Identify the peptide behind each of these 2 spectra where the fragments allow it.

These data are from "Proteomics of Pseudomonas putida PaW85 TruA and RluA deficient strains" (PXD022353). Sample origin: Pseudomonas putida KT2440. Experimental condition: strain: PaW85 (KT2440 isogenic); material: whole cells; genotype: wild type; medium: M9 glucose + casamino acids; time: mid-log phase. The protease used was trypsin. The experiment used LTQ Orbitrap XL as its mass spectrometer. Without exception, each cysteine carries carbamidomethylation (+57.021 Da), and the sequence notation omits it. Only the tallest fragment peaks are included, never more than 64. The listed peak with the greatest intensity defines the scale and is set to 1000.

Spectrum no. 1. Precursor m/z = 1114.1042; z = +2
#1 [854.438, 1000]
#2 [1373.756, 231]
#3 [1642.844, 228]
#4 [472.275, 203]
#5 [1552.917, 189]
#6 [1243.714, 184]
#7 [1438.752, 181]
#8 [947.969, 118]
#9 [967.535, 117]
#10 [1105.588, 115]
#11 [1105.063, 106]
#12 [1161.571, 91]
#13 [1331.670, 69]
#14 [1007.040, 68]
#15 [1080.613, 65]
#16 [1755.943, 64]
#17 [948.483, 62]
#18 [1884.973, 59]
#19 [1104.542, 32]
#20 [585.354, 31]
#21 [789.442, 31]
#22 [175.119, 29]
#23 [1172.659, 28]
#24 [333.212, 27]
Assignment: TLKELGFTQEIIPNFYSVK
Confidence: about even, 50%
Competing matches: TLKEIGFTQEIIPNFYSVK, about even, 50%
Peak labels (first sequence): y_3 at 333.212; b_4 at 472.275; b_5 at 585.354; b_7 at 789.442; y_7 at 854.438; y_8 at 967.535; y_17++ at 1007.040; y_9 at 1080.613; prec-NH3++ at 1105.588; b_12 at 1373.756; y_12 at 1438.752; y_14 at 1642.844; y_15 at 1755.943; y_16 at 1884.973

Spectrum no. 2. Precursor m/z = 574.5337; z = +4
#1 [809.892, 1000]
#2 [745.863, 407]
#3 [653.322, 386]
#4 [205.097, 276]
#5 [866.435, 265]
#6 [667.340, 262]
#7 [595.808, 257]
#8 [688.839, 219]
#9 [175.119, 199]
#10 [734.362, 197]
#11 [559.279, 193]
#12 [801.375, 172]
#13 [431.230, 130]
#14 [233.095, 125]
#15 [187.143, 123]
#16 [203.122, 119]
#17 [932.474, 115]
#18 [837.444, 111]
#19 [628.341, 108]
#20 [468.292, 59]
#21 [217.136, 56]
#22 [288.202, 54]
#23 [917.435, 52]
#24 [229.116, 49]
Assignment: FGVEMIGANADTIDKAEDRSR
Confidence: almost certain, 99%
PTMs: none; Molecular formula: C95H155N29O35S; Share of listed intensity explained: 68%
Peak labels: y_1 at 175.119; b_2 at 205.097; VE internal at 229.116; y_7++ at 431.230; y_10++ at 595.808; y_11++ at 653.322; y_12++ at 688.839; y_13++ at 745.863; y_15-NH3++ at 801.375; y_15++ at 809.892; y_16++ at 866.435